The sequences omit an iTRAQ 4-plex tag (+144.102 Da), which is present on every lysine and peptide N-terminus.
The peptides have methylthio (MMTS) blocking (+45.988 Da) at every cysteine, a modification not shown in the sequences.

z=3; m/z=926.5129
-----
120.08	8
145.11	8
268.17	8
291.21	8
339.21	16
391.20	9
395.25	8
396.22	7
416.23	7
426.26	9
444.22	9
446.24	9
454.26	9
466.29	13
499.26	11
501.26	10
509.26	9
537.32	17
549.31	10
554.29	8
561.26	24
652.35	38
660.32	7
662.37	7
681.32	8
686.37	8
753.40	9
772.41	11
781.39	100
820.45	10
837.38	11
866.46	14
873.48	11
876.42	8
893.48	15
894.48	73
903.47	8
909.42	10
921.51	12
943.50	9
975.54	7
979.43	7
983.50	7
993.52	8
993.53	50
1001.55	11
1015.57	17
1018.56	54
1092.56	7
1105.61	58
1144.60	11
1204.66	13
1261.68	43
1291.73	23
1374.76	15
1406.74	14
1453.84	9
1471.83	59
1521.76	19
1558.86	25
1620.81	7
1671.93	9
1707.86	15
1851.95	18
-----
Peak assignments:
b6	781.39
b7	894.48
y14	1471.83
y10	1105.61
y9	1018.56
b8	993.53
y12	1261.68
b5	652.35
y15	1558.86
b4	537.32
y13	1374.76
y11	1204.66
b3	466.29
y8	921.51
y9-NH3	1001.55
y4	549.31
y16	1671.93
b6²⁺	391.20
a6	753.40
b2	395.25
internal-PIG	268.17
imm(F)	120.08
b8-H2O	975.54
Rank 1: HLAADEIVLLSPIGVSPTGTLFNIR (99%)
PTMs: only the fixed ones
Molecular formula: C124[13C]3H209N32[15N]O36
Bonds covered: 17 of 24

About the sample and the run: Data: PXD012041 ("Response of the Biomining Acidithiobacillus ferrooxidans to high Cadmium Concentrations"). Source species: Acidithiobacillus ferrooxidans ATCC 53993. Conditions of this sample: strain: ATCC 53993; material: cells; itraq mix: control (114), adapted to 100 mM CdSO4 (115), 60 min shock in 75 mM CdSO4 (116). Digested with trypsin. Spectrometer: TripleTOF 5600.